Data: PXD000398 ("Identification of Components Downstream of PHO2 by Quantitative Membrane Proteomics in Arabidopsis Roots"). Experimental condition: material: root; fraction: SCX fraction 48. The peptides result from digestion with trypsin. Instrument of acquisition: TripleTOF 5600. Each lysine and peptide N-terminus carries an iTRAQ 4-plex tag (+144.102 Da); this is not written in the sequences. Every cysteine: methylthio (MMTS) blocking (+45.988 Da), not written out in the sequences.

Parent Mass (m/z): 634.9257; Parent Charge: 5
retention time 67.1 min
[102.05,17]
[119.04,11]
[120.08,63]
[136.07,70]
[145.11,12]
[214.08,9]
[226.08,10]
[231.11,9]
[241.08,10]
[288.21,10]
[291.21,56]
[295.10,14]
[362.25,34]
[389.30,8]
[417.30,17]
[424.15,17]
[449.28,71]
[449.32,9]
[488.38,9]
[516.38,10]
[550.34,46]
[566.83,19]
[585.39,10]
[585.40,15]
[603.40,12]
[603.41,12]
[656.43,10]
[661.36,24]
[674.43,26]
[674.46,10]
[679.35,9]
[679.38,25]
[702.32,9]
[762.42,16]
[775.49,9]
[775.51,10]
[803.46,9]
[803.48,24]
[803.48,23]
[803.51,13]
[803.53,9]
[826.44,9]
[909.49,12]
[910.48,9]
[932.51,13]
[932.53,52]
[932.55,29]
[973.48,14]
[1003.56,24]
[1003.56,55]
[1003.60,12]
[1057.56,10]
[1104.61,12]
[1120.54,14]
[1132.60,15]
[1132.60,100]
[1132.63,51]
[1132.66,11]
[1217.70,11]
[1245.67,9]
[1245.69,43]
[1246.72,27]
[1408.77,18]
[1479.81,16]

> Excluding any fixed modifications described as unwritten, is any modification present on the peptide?
Yes. To be listed: oxidation on M19.

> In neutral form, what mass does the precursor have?
3169.592 Da, obtained as 5 × (m/z − 1.00728).

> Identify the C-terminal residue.
Lysine, symbol K.

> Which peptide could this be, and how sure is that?
KVSAEEAEIYAQENSLFFM[Oxidation]ETSAK
Estimated confidence: near certain
Also possible: none in contention

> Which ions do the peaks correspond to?
291.21 → y1
362.25 → y2
417.30 → b1
449.28 → y3
488.38 → a2
516.38 → b2
550.34 → y4
585.40 → b3-H2O
603.41 → b3
656.43 → b4-H2O
661.36 → y5-H2O
674.43 → b4
679.38 → y5
775.49 → a5
803.48 → b5
932.53 → b6
973.48 → y7
1003.56 → b7
1104.61 → a8
1120.54 → y8
1132.60 → b8
1217.70 → a9
1245.69 → b9
1408.77 → b10
1479.81 → b11

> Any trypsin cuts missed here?
1; cleavage was missed after K1.

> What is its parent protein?
Ras-related protein RABF2a (RABF2A, P31582), residues 132 to 155 (not unique: other genes encoding it, 2).